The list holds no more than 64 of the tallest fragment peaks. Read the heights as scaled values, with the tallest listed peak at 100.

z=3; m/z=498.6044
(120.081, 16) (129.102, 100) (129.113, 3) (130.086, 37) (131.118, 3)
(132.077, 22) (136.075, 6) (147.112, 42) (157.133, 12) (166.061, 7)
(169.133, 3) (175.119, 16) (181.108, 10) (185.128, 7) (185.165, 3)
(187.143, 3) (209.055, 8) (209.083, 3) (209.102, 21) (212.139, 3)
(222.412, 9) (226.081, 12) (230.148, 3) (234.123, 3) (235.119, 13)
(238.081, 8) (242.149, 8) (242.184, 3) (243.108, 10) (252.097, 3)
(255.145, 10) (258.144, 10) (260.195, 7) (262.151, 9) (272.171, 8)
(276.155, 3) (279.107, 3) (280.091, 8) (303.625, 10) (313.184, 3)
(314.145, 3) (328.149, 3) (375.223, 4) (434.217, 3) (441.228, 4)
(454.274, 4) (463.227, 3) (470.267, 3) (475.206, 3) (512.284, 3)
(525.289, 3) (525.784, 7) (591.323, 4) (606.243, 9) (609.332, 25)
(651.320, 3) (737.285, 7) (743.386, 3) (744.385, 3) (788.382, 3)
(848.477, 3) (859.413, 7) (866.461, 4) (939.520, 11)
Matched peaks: 129.102 [y1-H2O], 130.086 [y1-NH3], 147.112 [y1], 226.081 [b2-NH3], 243.108 [b2], 258.144 [y2-H2O], 276.155 [y2], 313.184 [int. QAL], 314.145 [b3], 375.223 [y3], 463.227 [int. PHVE], 470.267 [y8++], 512.284 [y4], 525.289 [y9-H2O++], 525.784 [y9-NH3++], 591.323 [y5-H2O], 609.332 [y5], 939.520 [y8]
ID: NQALQTTKPHVEK
Assignment confidence: 99%
Other candidates: nothing close
Modifications: none
Molecular formula: C64H108N20O21
Theoretical neutral mass: 1492.7998 Da
Share of listed intensity explained: 48%
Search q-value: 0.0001
From protein: C2 domain-containing protein 5 (C2cd5, Q7TPS5)
Neutral mass: 1492.791 Da
Residues whose order the peaks leave open: N1-Q2, L4-Q5, T6-K8
Probably mixed in: HAHEMMLK/2 at m/z 498.74, with 209.102 [b2], 260.195 [y2], 475.206 [b4], 606.243 [b5], 651.320 [y5], 737.285 [b6], 788.382 [y6], 859.413 [y7]

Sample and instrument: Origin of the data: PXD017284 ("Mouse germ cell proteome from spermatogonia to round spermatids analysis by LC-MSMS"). Taxon: Mus musculus. Recorded for this sample: material: male germ cells; fraction: fraction 2. The digestion used trypsin. Spectra were recorded on Q Exactive HF using HCD fragmentation.